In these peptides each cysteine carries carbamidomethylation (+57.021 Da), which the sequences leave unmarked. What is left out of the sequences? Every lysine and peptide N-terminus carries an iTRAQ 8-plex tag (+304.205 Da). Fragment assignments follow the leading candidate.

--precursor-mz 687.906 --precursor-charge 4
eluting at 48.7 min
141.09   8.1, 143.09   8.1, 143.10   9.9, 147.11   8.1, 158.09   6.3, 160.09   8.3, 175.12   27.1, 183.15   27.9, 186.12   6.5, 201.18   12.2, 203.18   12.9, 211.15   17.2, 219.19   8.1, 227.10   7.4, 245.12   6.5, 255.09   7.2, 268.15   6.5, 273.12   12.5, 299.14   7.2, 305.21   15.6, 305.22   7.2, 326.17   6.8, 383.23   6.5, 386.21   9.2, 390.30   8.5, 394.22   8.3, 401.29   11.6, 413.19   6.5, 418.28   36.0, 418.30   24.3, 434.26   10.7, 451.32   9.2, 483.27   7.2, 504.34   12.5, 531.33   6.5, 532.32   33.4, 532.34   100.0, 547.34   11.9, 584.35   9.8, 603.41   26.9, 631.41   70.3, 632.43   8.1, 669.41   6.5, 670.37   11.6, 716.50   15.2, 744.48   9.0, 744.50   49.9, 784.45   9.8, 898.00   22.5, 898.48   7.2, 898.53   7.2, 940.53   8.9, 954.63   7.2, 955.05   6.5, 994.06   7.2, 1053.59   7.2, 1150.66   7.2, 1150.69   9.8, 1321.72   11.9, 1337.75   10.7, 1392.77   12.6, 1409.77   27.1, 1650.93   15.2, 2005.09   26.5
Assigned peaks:
175.12: y_1
183.15: LP-CO internal
211.15: LP internal
390.30: a_1
401.29: y_3
418.30: b_1
504.34: a_2
532.34: b_2
584.35: y_10^2
603.41: a_3
631.41: b_3
669.41: y_5-NH3
716.50: a_4
744.50: b_4
898.00: y_18^2
940.53: y_8-NH3
954.63: b_6
994.06: y_20-H2O^2
1053.59: y_9-NH3
1150.66: y_10-NH3
1321.72: y_12-NH3
1392.77: y_13-NH3
1409.77: y_13
1650.93: y_16
2005.09: y_20
Likeliest peptide: INVLPLGSGAIAGNPLGVDRELLR
Posterior probability: 90%
Monoisotopic mass: 2747.5965 Da
Protein: Argininosuccinate lyase (Asl, Q91YI0)
Taxon: Mus musculus
Observed mass: 2747.595 Da

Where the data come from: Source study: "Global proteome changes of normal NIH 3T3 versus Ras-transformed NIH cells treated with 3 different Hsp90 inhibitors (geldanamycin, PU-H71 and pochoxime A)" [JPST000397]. The sample material stems from Mus musculus. An isogenic pair of normal and Ras-transformed NIH-3T3 mouse fibroblasts was used to test how three chemically different Hsp90 inhibitors (geldanamycin, PU-H71, pochoxime A) change the proteome, and whether transformed cells are more sensitive. Cells were treated at IC25 doses or with DMSO for 24 h, and the eight conditions were multiplexed with iTRAQ 8-plex in three biological experiments, each fractionated before LC-MS/MS. Proteins were subjected to digestion with trypsin. Instrument = TripleTOF 5600.